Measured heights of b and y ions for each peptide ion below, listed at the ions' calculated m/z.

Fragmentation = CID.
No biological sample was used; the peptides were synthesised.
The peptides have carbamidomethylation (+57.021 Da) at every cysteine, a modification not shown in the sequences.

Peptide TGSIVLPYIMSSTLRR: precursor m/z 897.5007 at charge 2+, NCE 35
'1223.656' '100' [y10], '612.332' '69' [y10²⁺], '668.874' '46' [y11²⁺], '1619.883' '44' [b15], '774.950' '27' [y13²⁺], '818.466' '26' [y14²⁺], '718.408' '22' [y12²⁺], '719.416' '21' [y6],
'1336.741' '20' [y11], '458.261' '19' [b5], '850.456' '16' [y7], '1162.618' '13' [b11], '963.540' '11' [y8], '810.445' '11' [b15²⁺], '571.345' '8' [b6], '632.384' '8' [y5],
'1126.604' '8' [y9], '1435.809' '7' [y12], '359.193' '7' [b4], '831.461' '7' [b8], '545.352' '5' [y4], '331.220' '4' [y2], '444.304' '3' [y3], '944.545' '3' [b9],
'1075.586' '3' [b10], '482.274' '3' [y8²⁺], '1463.781' '2' [b14], '1548.893' '2' [y13], '1249.650' '1' [b12], '1692.947' '1' [y15]

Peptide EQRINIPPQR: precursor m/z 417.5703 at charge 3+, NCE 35
'497.283' '100' [y4], '497.301' '100' [y8²⁺], '249.145' '84' [y4²⁺], '400.230' '37' [y3], '377.714' '16' [b6²⁺], '175.119' '7' [y1], '754.421' '5' [b6], '305.687' '4' [y5²⁺],
'561.331' '3' [y9²⁺], '641.337' '3' [b5], '321.172' '3' [b5²⁺], '610.367' '2' [y5], '303.178' '2' [y2], '362.709' '2' [y6²⁺], '200.619' '2' [y3²⁺], '527.294' '1' [b4],
'538.796' '1' [b9²⁺], '724.410' '1' [y6], '258.108' '1' [b2], '426.240' '1' [b7²⁺], '264.150' '1' [b4²⁺], '152.092' '1' [y2²⁺], '414.210' '1' [b3], '419.251' '1' [y7²⁺]

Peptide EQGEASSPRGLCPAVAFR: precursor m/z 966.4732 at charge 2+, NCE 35
'901.952' '100' [y17²⁺], '744.891' '70' [y14²⁺], '990.519' '30' [y9], '660.383' '20' [y6], '942.428' '18' [b9], '820.413' '15' [y7], '622.340' '15' [y11²⁺], '1757.828' '14' [b17],
'1272.564' '9' [b12], '1539.722' '9' [b15], '837.923' '7' [y16²⁺], '1610.759' '7' [b16], '665.856' '6' [y12²⁺], '1440.654' '5' [b14], '809.412' '5' [y15²⁺], '393.224' '5' [y3],
'709.372' '4' [y13²⁺], '1112.533' '4' [b11], '492.293' '3' [y4], '770.365' '3' [b15²⁺], '720.830' '3' [b14²⁺], '805.883' '2' [b16²⁺], '1243.673' '2' [y11], '879.417' '2' [b17²⁺],
'689.274' '2' [b7], '322.187' '1' [y2], '636.786' '1' [b12²⁺], '999.449' '1' [b10], '563.330' '1' [y5], '573.814' '1' [y10²⁺], '786.326' '1' [b8], '685.312' '1' [b13²⁺],
'1417.737' '1' [y13], '602.242' '1' [b6], '1330.705' '1' [y12], '1146.620' '1' [y10], '444.173' '1' [b4], '315.130' '1' [b3], '1488.774' '1' [y14], '515.210' '1' [b5],
'1369.616' '1' [b13], '1802.897' '1' [y17], '1617.817' '1' [y15], '1674.838' '1' [y16]

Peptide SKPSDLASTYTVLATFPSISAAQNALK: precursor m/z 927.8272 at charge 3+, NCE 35
'1099.611' '100' [y11], '802.442' '20' [y8], '841.935' '16' [b16²⁺], '915.526' '11' [y9], '644.373' '9' [y6], '715.410' '9' [y7], '1246.679' '9' [y12], '550.309' '8' [y11²⁺],
'1261.642' '8' [b25²⁺], '1034.036' '7' [b20²⁺], '1169.102' '7' [b23²⁺], '623.843' '6' [y12²⁺], '1347.721' '6' [y26²⁺], '1347.727' '6' [y13], '1105.073' '5' [b22²⁺], '768.401' '5' [b15²⁺],
'1226.124' '5' [b24²⁺], '1002.558' '4' [y10], '573.336' '4' [y5], '990.520' '4' [b19²⁺], '1682.864' '4' [b16], '1283.674' '3' [y25²⁺], '815.962' '3' [y16²⁺], '699.367' '3' [b7],
'1363.710' '3' [b13], '445.277' '3' [y4], '682.359' '3' [b13²⁺], '1418.764' '3' [y14], '1318.184' '3' [b26²⁺], '887.447' '3' [b9], '866.486' '2' [y17²⁺], '890.462' '2' [b17²⁺],
'1535.795' '2' [b15], '709.886' '2' [y14²⁺], '1250.626' '2' [b12], '1069.554' '2' [b21²⁺], '1434.747' '2' [b14], '786.399' '2' [b8], '1151.558' '2' [b11], '766.428' '2' [y15²⁺],
'948.017' '2' [y18²⁺], '1134.118' '2' [y22²⁺], '628.330' '1' [b6], '1077.576' '1' [y21²⁺], '1050.510' '1' [b10], '625.817' '1' [b12²⁺], '331.234' '1' [y3], '674.367' '1' [y13²⁺],
'1191.631' '1' [y23²⁺], '1531.848' '1' [y15], '998.541' '1' [y19²⁺], '515.246' '1' [b5], '350.187' '1' [b7²⁺], '458.267' '1' [y9²⁺], '1042.057' '1' [y20²⁺], '313.187' '1' [b3],
'400.219' '1' [b4], '260.197' '1' [y2], '287.171' '1' [y5²⁺], '444.227' '1' [b9²⁺], '1630.916' '1' [y16], '576.283' '1' [b11²⁺], '358.208' '1' [y7²⁺]